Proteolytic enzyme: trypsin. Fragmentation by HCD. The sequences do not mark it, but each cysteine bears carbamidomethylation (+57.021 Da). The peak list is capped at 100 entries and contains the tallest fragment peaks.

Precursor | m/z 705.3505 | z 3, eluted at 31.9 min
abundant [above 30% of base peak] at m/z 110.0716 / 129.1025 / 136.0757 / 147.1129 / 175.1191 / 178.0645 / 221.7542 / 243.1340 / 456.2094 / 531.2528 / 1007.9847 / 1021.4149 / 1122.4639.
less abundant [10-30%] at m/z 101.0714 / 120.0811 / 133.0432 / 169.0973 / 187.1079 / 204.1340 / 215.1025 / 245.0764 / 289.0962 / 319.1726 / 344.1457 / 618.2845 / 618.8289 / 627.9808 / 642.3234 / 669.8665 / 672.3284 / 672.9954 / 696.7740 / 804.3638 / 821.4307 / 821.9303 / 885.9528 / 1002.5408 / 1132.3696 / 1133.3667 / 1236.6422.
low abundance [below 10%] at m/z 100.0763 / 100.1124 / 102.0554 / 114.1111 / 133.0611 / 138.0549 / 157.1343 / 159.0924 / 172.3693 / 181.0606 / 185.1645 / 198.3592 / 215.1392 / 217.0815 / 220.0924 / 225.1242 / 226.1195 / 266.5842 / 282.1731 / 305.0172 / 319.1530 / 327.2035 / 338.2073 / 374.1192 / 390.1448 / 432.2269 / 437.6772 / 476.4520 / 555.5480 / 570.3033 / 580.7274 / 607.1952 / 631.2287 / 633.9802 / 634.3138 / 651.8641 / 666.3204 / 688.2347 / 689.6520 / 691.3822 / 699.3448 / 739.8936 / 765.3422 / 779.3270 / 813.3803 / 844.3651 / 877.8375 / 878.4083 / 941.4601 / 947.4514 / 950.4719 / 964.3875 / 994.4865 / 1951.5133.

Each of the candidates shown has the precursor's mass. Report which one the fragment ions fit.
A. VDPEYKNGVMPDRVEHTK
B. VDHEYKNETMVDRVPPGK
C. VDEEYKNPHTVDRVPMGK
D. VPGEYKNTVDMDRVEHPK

Chosen: C (VDEEYKNPHTVDRVPMGK). Matched fragment ions of the b and y series: 4 for A, 6 for B, 14 for C and 2 for D.

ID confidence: 99%
Fragment assignments:
ion	m/z
imm. E	102.0554
imm. H	110.0716
y1-H2O	129.1025
imm. Y	136.0757
y1	147.1129
a2	187.1079
y2	204.1340
b2	215.1025
b3	344.1457
int DEE	374.1192
y4	432.2269
y10++	570.3033
y11++	618.8289
y16+++	633.9802
y16+++ isotope	634.3138
y17+++	672.3284
precursor-H2O+++	699.3448
y13++	739.8936
y14++	821.4307
y14++ isotope	821.9303
y15++	885.9528
y16-H2O++	941.4601
b16-NH3++	947.4514
y16++	950.4719
y9	1002.5408
y17++	1007.9847
y11	1236.6422